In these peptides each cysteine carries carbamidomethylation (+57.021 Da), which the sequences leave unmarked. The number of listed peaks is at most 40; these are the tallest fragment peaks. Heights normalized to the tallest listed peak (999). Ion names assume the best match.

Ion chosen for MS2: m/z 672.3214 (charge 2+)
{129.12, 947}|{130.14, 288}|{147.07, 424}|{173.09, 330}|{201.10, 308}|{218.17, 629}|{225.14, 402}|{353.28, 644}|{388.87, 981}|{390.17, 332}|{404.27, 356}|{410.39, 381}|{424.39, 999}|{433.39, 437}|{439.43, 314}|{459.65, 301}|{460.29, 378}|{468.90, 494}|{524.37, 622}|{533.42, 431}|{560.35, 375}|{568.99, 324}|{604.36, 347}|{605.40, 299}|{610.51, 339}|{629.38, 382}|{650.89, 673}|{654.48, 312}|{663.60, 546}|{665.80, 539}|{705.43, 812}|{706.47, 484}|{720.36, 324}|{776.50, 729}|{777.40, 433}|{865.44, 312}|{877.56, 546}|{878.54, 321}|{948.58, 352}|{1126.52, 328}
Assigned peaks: -
Sequence: no reliable match

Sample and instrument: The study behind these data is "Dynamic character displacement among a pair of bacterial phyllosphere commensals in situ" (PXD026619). The study's record names Rhizobium sp. Leaf68 and Sphingomonas sp. Leaf257. Peptides were generated by digestion with trypsin. Peptides were fragmented with HCD and the spectra were recorded on Orbitrap Fusion. Fragments were measured at unit resolution, so match them within 0.5 m/z.